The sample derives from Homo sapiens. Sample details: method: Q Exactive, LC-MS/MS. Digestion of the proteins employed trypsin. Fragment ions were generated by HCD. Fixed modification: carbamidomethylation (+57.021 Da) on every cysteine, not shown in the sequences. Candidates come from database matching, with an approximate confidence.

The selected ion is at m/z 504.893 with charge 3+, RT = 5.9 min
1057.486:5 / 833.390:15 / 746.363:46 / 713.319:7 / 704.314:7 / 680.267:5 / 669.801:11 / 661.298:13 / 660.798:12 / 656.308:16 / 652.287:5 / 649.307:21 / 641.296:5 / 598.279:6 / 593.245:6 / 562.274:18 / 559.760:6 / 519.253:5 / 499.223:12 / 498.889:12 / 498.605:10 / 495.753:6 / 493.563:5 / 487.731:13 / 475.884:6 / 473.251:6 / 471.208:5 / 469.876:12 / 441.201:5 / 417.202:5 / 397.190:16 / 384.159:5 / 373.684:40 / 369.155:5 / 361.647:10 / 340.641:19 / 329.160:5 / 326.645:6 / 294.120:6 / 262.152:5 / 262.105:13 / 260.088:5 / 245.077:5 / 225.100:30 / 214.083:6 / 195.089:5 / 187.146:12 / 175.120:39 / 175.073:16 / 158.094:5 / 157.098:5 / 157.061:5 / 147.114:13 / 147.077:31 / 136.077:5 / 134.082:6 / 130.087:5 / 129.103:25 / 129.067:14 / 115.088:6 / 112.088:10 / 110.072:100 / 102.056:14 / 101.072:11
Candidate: SSGSHSHSPSSHYR
Confidence in the match: almost certain, 99%
Share of listed intensity explained: 64% | Bond coverage: 9 of 13 | Taxon: Homo sapiens | Order not fixed by the main ion series: S4-H5, S6-H7, S11-Y13
Explained peaks:
1057.486:5 "y9" / 833.390:15 "y7" / 746.363:46 "y6" / 713.319:7 "y13(2+)" / 704.314:7 "y13-18(2+)" / 680.267:5 "b7" / 669.801:11 "y12(2+)" / 661.298:13 "y12-17(2+)" / 660.798:12 "y12-18(2+)" / 656.308:16 "unknown" / 652.287:5 "unknown" / 649.307:21 "y5" / 641.296:5 "y11(2+)" / 598.279:6 "unknown" / 593.245:6 "unknown" / 562.274:18 "y4" / 559.760:6 "unknown" / 519.253:5 "unknown" / 499.223:12 "p-17(3+)" / 498.889:12 "p-18(3+)" / 498.605:10 "unknown" / 495.753:6 "unknown" / 493.563:5 "unknown" / 487.731:13 "unknown" / 475.884:6 "y13(3+)" / 473.251:6 "unknown" / 471.208:5 "unknown" / 469.876:12 "unknown" / 441.201:5 "unknown" / 417.202:5 "y7(2+)" / 397.190:16 "unknown" / 384.159:5 "b8(2+)" / 373.684:40 "y6(2+)" / 369.155:5 "internal-SGSH" / 361.647:10 "unknown" / 340.641:19 "b7(2+)" / 329.160:5 "unknown" / 326.645:6 "unknown" / 294.120:6 "unknown" / 262.152:5 "unknown" / 262.105:13 "unknown" / 260.088:5 "unknown" / 245.077:5 "unknown" / 225.100:30 "internal-SH" / 214.083:6 "b3-18" / 195.089:5 "unknown" / 187.146:12 "unknown" / 175.120:39 "y1" / 175.073:16 "b2" / 158.094:5 "y1-17" / 157.098:5 "unknown" / 157.061:5 "b2-18" / 147.114:13 "unknown" / 147.077:31 "a2" / 136.077:5 "imm Y" / 134.082:6 "unknown" / 130.087:5 "unknown" / 129.103:25 "unknown" / 129.067:14 "unknown" / 115.088:6 "unknown" / 112.088:10 "imm R-17" / 110.072:100 "imm H" / 102.056:14 "unknown" / 101.072:11 "unknown"